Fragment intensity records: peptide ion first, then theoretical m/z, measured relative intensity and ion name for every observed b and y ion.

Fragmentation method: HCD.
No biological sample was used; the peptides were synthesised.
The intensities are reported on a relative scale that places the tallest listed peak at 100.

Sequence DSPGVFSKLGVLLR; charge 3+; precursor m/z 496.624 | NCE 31
175.119, int 11 <y1>
201.147, int 1 <y3++>
203.066, int 23 <b2>
250.681, int 1 <y4++>
288.203, int 8 <y2>
335.734, int 5 <y6++>
357.140, int 4 <b4>
399.782, int 11 <y7++>
401.287, int 22 <y3>
443.298, int 14 <y8++>
456.209, int 2 <b5>
500.355, int 14 <y4>
516.832, int 59 <y9++>
557.377, int 97 <y5>
566.366, int 26 <y10++>
594.877, int 92 <y11++>
603.277, int 1 <b6>
643.403, int 100 <y12++>
670.461, int 50 <y6>
686.919, int 1 <y13++>
798.556, int 10 <y7>
885.588, int 17 <y8>
1032.656, int 12 <y9>
1131.725, int 1 <y10>
1188.746, int 1 <y11>

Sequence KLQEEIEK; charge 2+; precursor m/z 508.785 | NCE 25
147.113, int 39 <y1>
242.186, int 13 <b2>
276.155, int 21 <y2>
370.245, int 4 <b3>
389.239, int 14 <y3>
499.287, int 7 <b4>
518.282, int 12 <y4>
628.330, int 12 <b5>
647.325, int 27 <y5>
741.414, int 24 <b6>
775.383, int 68 <y6>
870.457, int 45 <b7>
888.467, int 100 <y7>

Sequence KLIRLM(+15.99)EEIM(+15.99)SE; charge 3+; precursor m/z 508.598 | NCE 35
148.060, int 86 <y1>
235.092, int 74 <y2>
242.186, int 4 <b2>
355.270, int 2 <b3>
382.128, int 3 <y3>
386.249, int 2 <b6++>
450.770, int 10 <b7++>
511.371, int 3 <b4>
515.292, int 100 <b8++>
571.834, int 57 <b9++>
624.456, int 3 <b5>
645.351, int 10 <b10++>
688.867, int 2 <b11++>
771.491, int 4 <b6>
900.534, int 4 <b7>
1029.576, int 21 <b8>
1142.660, int 8 <b9>

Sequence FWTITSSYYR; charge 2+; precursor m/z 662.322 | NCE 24
175.119, int 2 <y1>
334.155, int 50 <b2>
338.182, int 2 <y2>
435.203, int 18 <b3>
495.748, int 1 <y8++>
501.246, int 3 <y3>
548.287, int 2 <b4>
588.278, int 8 <y4>
588.788, int 10 <y9++>
649.334, int 2 <b5>
675.310, int 20 <y5>
736.366, int 1 <b6>
776.357, int 50 <y6>
889.441, int 28 <y7>
990.489, int 100 <y8>
1176.568, int 5 <y9>